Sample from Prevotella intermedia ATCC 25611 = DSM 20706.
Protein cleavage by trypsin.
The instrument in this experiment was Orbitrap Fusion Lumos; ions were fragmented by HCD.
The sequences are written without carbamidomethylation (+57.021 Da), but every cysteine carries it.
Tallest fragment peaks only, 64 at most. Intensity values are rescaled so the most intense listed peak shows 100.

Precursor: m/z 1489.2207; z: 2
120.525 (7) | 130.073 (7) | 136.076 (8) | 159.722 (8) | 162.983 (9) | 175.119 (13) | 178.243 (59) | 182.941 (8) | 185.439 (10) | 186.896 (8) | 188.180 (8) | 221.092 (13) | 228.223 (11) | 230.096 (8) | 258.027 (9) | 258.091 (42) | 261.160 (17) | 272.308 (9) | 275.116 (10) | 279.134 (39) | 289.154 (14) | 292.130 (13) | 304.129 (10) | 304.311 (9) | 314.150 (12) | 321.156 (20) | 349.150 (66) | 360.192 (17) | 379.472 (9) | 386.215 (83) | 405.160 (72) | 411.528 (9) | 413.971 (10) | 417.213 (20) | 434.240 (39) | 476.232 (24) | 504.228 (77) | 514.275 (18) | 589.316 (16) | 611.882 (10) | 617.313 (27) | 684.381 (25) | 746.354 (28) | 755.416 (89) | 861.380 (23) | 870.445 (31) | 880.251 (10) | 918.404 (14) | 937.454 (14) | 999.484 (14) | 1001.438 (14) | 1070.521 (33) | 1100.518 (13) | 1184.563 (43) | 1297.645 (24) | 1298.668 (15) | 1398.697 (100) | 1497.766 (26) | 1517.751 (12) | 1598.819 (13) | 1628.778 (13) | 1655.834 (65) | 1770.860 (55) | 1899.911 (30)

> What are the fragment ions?
175.119 y1; 386.215 y3; 514.275 y4; 684.381 y6; 755.416 y7; 870.445 y8; 999.484 y9; 1070.521 y10; 1184.563 y11; 1297.645 y12; 1398.697 y13; 1497.766 y14; 1598.819 y15; 1655.834 y16; 1770.860 y17; 1899.911 y18; 221.092 b2; 292.130 b3; 349.150 b4; 321.156 a4; 230.096 internal-PC-CO; 258.091 internal-PC; 405.160 internal-PCF; 504.228 internal-PCFV; 617.313 internal-PCFVL; 746.354 internal-PCFVLE; 136.076 imm(Y)

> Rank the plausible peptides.
1. GYAGIPCFVLEDGTVTLNAEDAGLQPNR - 99%

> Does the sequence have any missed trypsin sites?
None were missed.

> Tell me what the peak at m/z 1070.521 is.
At m/z 1070.521 the ion is y10, which denotes the last 10 residues (AEDAGLQPNR), charge 1+.